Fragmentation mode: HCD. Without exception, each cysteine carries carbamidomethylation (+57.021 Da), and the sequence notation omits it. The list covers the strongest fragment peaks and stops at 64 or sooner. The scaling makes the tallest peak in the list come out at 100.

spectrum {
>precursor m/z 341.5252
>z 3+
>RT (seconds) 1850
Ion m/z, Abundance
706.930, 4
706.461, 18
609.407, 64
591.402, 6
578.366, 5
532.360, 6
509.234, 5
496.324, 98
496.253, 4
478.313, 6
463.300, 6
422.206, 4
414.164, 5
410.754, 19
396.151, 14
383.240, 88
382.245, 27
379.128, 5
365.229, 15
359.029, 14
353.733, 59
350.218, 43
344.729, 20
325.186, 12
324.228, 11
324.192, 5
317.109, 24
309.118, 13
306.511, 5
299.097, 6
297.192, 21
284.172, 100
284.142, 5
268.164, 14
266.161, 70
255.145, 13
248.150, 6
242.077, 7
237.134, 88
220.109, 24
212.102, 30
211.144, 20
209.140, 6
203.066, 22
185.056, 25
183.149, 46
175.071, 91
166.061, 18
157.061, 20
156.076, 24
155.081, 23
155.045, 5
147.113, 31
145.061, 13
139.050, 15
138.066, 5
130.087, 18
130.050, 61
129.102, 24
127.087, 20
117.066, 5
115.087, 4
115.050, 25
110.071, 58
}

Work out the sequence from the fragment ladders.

Converting the precursor at m/z 341.5252 (3+) to neutral mass gives 1021.554 Da.

The y series is read from the C-terminus and starts from water plus a proton (19.018):
y1 147.113: +128.095 = K
y2 284.172: +137.059 = H
y3 383.240: +99.068 = V
y4 496.324: +113.084 = L/I
y5 609.407: +113.083 = L/I
y6 706.461: +97.054 = P
Spacing between the final y ion and MH+: 316.10 = an open gap

Reading the b ions from the N-terminus, with a proton (1.007) as the start:
b2 203.066: +202.059 = a gap, perhaps A + M, or D + S
b ion 317.109: +114.043 = tentatively N, or G + G
b ion 414.164: +97.055 = P

What the steps support is {202.059}{114.043}PLLVHK; they leave the rest open. Each L may be isoleucine.

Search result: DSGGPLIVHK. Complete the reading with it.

202.059 Da is DS, whose residues add up to 202.059.
114.043 Da is GG, whose residues add up to 114.043.
The whole peptide comes to 1021.556 Da, against 1021.554 measured.

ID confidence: very high, 99%
Explained peaks:
y1	147.113
y2	284.172
y3	383.240
y4	496.324
y5	609.407
y6	706.461
y6^2	353.733
y7^2	382.245
y8^2	410.754
b2	203.066
b4	317.109
b5	414.164
y1-18	129.102
y1-17	130.087
y2-18	266.161
y3-18	365.229
y4-18	478.313
b2-18	185.056
b3-18	242.077
b4-18	299.097
b5-18	396.151
b6-18	509.234
a2	175.071
int. GG	115.050
int. SG-28	117.066
int. GP-28	127.087
int. SG	145.061
int. GP	155.081
int. PL-28	183.149
int. VH-28	209.140
int. PL	211.144
int. GGP	212.102
int. VH	237.134
int. GPL	268.164
int. PLI	324.228
int. GGPL	325.186
int. IVH	350.218
int. LIVH	463.300
H immonium	110.071